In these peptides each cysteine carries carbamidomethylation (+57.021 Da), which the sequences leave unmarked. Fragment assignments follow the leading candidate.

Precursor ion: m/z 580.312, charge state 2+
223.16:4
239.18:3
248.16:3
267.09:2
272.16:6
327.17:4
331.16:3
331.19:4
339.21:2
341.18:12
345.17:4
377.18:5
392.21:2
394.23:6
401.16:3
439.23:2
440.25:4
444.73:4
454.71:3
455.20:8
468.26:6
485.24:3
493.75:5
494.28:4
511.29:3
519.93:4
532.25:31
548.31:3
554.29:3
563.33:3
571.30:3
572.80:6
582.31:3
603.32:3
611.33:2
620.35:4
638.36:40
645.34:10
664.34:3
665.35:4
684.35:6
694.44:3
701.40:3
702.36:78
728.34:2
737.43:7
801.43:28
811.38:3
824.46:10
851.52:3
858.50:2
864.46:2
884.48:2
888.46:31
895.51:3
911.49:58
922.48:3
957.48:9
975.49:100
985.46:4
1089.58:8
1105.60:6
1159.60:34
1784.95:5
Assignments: 248.16 y2 +TK, 532.25 y4 +HM[+15.9949], 645.34 y5 +L, 702.36 y6 +G, 801.43 y7 +V, 888.46 y8 +S, 444.73 y8++, 975.49 y9 +S, 272.16 b3 +ALS, 377.18 y3-H2O, 468.26 y4-CH4SO, 638.36 y6-CH4SO, 684.35 y6-H2O, 737.43 y7-CH4SO, 392.21 y7-H2O++, 824.46 y8-CH4SO, 911.49 y9-CH4SO, 957.48 y9-H2O, 341.18 b4-H2O, 440.25 b5-H2O, 548.31 precursor-CH4SO++, 571.30 precursor-H2O++, 331.16 internal SSVG, 455.20 internal GLHM[+15.9949]
ID: ALSSVGLHM[+15.9949]TK (99%)
Monoisotopic mass: 1158.6067 Da
Share of listed intensity explained: 73%
Bond coverage: 7 of 10
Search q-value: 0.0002
Protein: Spliceosome associated factor 3, U4/U6 recycling protein (Sart3, Q9JLI8)
Species: Mus musculus
Stretches of unproven order: A1-L2, H8-M9, T10-K11

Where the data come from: Sample species: Mus musculus. enzyme=trypsin. Run on timsTOF Pro. Processing: isotope clusters collapsed and converted to charge 1; other peaks left as measured.